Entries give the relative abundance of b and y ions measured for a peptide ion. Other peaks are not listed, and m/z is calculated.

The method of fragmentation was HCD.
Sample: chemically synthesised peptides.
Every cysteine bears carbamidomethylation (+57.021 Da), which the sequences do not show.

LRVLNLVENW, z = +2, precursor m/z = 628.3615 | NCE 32
(205.097, 0.500) "y1"
(319.140, 0.340) "y2"
(355.240, 0.110) "b6²⁺"
(482.345, 0.150) "b4"
(596.388, 0.410) "b5"
(709.472, 0.960) "b6"
(808.540, 0.850) "b7"
(937.583, 1.000) "b8"
(1051.626, 0.590) "b9"

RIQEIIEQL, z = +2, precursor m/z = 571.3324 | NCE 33
(132.102, 0.140) "y1"
(260.160, 0.120) "y2"
(264.150, 0.030) "b4²⁺"
(270.192, 0.020) "b2"
(320.692, 0.050) "b5²⁺"
(377.235, 0.020) "b6²⁺"
(389.203, 0.020) "y3"
(398.251, 0.070) "b3"
(527.294, 0.600) "b4"
(640.378, 1.000) "b5"
(753.462, 0.830) "b6"
(882.504, 0.700) "b7"
(1010.563, 0.150) "b8"

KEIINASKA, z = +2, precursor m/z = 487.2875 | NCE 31
(218.150, 0.652) "y2"
(258.145, 0.261) "b2"
(305.182, 0.348) "y3"
(371.229, 0.391) "b3"
(376.219, 0.261) "y4"
(484.313, 0.217) "b4"
(490.262, 0.522) "y5"
(598.356, 0.174) "b5"
(603.346, 0.565) "y6"
(669.393, 0.261) "b6"
(716.430, 1.000) "y7"
(756.425, 0.696) "b7"
(845.473, 0.869) "y8"

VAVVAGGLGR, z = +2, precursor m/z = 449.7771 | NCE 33
(171.113, 0.560) "b2"
(175.119, 0.080) "y1"
(232.140, 0.020) "y2"
(270.181, 0.360) "b3"
(369.250, 0.030) "b4"
(402.246, 0.050) "y4"
(459.267, 0.440) "y5"
(530.305, 1.000) "y6"
(629.373, 0.750) "y7"
(728.441, 0.330) "y8"
(799.478, 0.160) "y9"

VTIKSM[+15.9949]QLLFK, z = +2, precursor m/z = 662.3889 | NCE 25
(147.113, 1.000) "y1"
(294.181, 0.750) "y2"
(505.789, 0.750) "y8²⁺"
(562.331, 1.000) "y9²⁺"
(612.855, 0.750) "y10²⁺"
(882.475, 1.000) "y7"
(1010.570, 0.750) "y8"
(1030.597, 0.500) "b9"

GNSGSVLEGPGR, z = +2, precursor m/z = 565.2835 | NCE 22
(172.072, 0.212) "b2"
(259.104, 0.151) "b3"
(316.125, 0.061) "b4"
(329.193, 0.182) "y3"
(386.215, 1.000) "y4"
(403.157, 0.091) "b5"
(479.751, 0.333) "y10²⁺"
(502.226, 0.151) "b6"
(515.257, 0.697) "y5"
(536.773, 0.030) "y11²⁺"
(615.310, 0.091) "b7"
(628.341, 1.000) "y6"
(727.410, 0.273) "y7"
(744.352, 0.212) "b8"
(801.374, 0.061) "b9"
(814.442, 0.212) "y8"
(871.463, 0.303) "y9"
(958.495, 0.242) "y10"

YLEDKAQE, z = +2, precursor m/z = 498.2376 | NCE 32
(148.060, 0.090) "y1"
(276.119, 0.070) "y2"
(277.155, 0.300) "b2"
(347.156, 0.040) "y3"
(475.251, 0.150) "y4"
(521.224, 0.030) "b4"
(590.278, 0.330) "y5"
(719.321, 1.000) "y6"
(832.405, 0.270) "y7"

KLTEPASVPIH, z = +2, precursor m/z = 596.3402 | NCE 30
(156.077, 1.000) "y1"
(242.186, 0.110) "b2"
(269.161, 0.060) "y2"
(343.234, 0.040) "b3"
(360.706, 0.070) "y7²⁺"
(366.214, 0.720) "y3"
(462.263, 0.010) "b9²⁺"
(465.282, 0.030) "y4"
(472.277, 0.100) "b4"
(552.314, 0.020) "y5"
(623.351, 0.020) "y6"
(640.366, 0.010) "b6"
(720.404, 0.230) "y7"
(727.398, 0.020) "b7"
(826.467, 0.130) "b8"
(849.446, 0.020) "y8"
(923.520, 0.020) "b9"
(950.494, 0.110) "y9"
(1036.604, 0.110) "b10"
(1063.578, 0.030) "y10"

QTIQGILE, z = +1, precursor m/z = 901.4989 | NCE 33
(230.114, 0.850) "b2"
(261.145, 0.500) "y2"
(343.198, 1.000) "b3"
(471.256, 0.375) "b4"
(528.278, 0.725) "b5"
(559.309, 0.275) "y5"
(641.362, 0.375) "b6"

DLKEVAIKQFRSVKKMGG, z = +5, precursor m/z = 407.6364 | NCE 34
(133.061, 0.230) "y2"
(229.118, 0.230) "b2"
(243.632, 0.030) "b4²⁺"
(264.101, 0.190) "y3"
(310.183, 0.030) "y6²⁺"
(357.213, 0.180) "b3"
(379.878, 0.030) "y10³⁺"
(385.226, 0.020) "b7²⁺"
(392.196, 0.270) "y4"
(422.576, 0.470) "y11³⁺"
(431.750, 0.040) "y8²⁺"
(460.271, 0.390) "y12³⁺"
(472.605, 0.020) "b12³⁺"
(483.950, 0.560) "y13³⁺"
(486.256, 0.480) "b4"
(505.284, 0.300) "y9²⁺"
(516.973, 0.130) "y14³⁺"
(520.291, 0.100) "y5"
(548.326, 0.030) "b14³⁺"
(559.987, 0.100) "y15³⁺"
(569.313, 0.800) "y10²⁺"
(585.324, 0.140) "b5"
(602.685, 0.060) "y16³⁺"
(619.360, 0.030) "y6"
(633.361, 1.000) "y11²⁺"
(656.361, 0.060) "b6"
(689.903, 0.120) "y12²⁺"
(706.392, 0.030) "y7"
(725.422, 0.110) "y13²⁺"
(774.956, 0.020) "y14²⁺"
(1137.620, 0.020) "y10"

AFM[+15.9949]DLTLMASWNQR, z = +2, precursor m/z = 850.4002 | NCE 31
(175.119, 0.190) "y1"
(219.113, 0.130) "b2"
(303.178, 0.050) "y2"
(366.148, 0.130) "b3"
(417.220, 0.140) "y3"
(481.175, 0.310) "b4"
(603.300, 0.200) "y4"
(690.332, 0.600) "y5"
(695.307, 0.050) "b6"
(761.369, 0.830) "y6"
(892.409, 1.000) "y7"
(1005.493, 0.780) "y8"
(1106.541, 0.990) "y9"
(1219.625, 0.190) "y10"
(1334.652, 0.260) "y11"

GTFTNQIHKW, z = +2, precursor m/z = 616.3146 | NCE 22
(159.076, 0.113) "b2"
(205.097, 0.208) "y1"
(306.145, 0.038) "b3"
(333.192, 0.849) "y2"
(407.193, 0.170) "b4"
(463.746, 0.208) "y7²⁺"
(470.251, 0.566) "y3"
(514.270, 0.623) "b9²⁺"
(521.235, 0.038) "b5"
(537.280, 1.000) "y8²⁺"
(583.335, 0.189) "y4"
(587.804, 0.132) "y9²⁺"
(649.294, 0.094) "b6"
(711.394, 0.132) "y5"
(762.378, 0.189) "b7"
(825.437, 0.358) "y6"
(899.437, 0.660) "b8"
(926.484, 0.415) "y7"
(1027.532, 0.189) "b9"
(1073.553, 0.170) "y8"

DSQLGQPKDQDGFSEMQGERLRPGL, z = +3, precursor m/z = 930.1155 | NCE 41
(203.066, 0.170) "b2"
(286.176, 0.230) "y3"
(331.125, 0.350) "b3"
(442.277, 0.110) "y4"
(444.209, 0.100) "b4"
(501.230, 0.030) "b5"
(555.361, 0.100) "y5"
(578.816, 0.110) "y10²⁺"
(686.854, 0.070) "y12²⁺"
(711.462, 0.090) "y6"
(760.388, 0.060) "y13²⁺"
(788.899, 1.000) "y14²⁺"
(846.412, 0.110) "y15²⁺"
(897.526, 0.060) "y8"
(910.441, 0.350) "y16²⁺"
(967.955, 0.170) "y17²⁺"
(1032.002, 0.060) "y18²⁺"
(1080.529, 0.320) "y19²⁺"
(1173.069, 0.070) "y21²⁺"